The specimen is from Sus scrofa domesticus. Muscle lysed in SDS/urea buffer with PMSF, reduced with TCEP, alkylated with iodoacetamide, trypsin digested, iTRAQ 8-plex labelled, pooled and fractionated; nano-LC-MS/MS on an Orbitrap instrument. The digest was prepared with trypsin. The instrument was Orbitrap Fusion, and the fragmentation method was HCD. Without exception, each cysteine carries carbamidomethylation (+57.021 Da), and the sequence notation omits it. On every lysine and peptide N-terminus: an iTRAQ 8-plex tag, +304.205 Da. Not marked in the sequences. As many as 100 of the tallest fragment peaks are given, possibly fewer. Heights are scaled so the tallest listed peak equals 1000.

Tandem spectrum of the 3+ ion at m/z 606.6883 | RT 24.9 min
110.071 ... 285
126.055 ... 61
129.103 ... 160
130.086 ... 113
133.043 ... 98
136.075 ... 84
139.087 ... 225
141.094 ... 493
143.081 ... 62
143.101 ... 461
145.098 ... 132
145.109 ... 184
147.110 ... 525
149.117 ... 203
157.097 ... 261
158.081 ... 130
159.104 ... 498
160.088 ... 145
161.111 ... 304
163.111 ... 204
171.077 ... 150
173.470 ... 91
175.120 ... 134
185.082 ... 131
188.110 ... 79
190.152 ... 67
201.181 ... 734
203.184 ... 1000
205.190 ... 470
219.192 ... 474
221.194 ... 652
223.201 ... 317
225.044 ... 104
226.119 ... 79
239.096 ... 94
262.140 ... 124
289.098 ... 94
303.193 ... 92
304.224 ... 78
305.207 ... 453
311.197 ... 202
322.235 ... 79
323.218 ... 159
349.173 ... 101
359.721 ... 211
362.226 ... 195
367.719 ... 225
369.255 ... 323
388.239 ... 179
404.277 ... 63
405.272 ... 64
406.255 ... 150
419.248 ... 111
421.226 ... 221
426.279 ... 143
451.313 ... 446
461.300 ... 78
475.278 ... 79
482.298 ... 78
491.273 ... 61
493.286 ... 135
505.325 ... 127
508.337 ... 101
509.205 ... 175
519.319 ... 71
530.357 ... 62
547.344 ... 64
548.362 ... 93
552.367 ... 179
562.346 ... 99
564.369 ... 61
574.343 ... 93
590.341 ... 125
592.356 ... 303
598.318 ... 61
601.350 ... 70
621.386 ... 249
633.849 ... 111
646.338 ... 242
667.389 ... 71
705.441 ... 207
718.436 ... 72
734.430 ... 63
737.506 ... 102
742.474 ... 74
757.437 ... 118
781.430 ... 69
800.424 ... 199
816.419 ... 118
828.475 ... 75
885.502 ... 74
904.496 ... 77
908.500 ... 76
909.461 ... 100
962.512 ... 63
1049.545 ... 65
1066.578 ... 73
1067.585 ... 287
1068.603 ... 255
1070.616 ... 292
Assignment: KNWNDTK (0.90)
Theoretical neutral mass: 1817.0564 Da; Bond coverage: 6 of 6; Observed mass: 1817.043 Da
Peak assignments: 369.26 b1 2+ | 426.28 b2 2+ | 451.31 y1 | 519.32 b3 2+ | 552.37 y2 | 633.85 b5 2+ | 667.39 y3 | 737.51 b1 | 781.43 y4